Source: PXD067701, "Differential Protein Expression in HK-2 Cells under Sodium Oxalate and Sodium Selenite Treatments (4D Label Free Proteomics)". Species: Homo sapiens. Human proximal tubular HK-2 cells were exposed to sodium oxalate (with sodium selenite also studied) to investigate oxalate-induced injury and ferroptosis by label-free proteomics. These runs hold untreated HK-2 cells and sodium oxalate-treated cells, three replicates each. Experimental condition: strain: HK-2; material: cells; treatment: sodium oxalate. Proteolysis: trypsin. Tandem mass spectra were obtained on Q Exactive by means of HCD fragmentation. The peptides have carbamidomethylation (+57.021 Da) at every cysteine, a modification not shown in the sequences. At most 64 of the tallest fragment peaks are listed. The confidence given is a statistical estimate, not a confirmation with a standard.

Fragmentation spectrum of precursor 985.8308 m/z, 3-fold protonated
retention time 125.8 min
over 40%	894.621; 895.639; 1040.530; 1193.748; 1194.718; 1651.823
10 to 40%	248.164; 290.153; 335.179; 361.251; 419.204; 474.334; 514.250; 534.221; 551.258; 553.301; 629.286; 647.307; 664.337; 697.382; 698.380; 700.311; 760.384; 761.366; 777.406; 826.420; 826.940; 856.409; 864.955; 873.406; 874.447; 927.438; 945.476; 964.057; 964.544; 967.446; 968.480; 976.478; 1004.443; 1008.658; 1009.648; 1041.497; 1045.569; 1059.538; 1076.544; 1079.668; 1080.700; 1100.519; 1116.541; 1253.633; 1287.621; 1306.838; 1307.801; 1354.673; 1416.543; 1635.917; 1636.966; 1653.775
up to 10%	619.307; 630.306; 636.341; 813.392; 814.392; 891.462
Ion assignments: 290.153 y2; 514.250 y4; 700.311 y6; 813.392 y7; 826.420 y15++; 874.447 y16-NH3++; 927.438 y8; 1040.530 y9; 1076.544 y20++; 1253.633 y11; 1354.673 y12; 1651.823 y15
Top candidate: STPIGTSCQGAMLPSITNVINLADSHDR
Match probability: 90%
Alternatives: n/a
PTMs: only the fixed ones
Calculated monoisotopic mass: 2954.4226 Da
Intensity explained: 23%
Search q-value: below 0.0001
Organism: Homo sapiens
Measured neutral mass: 2954.471 Da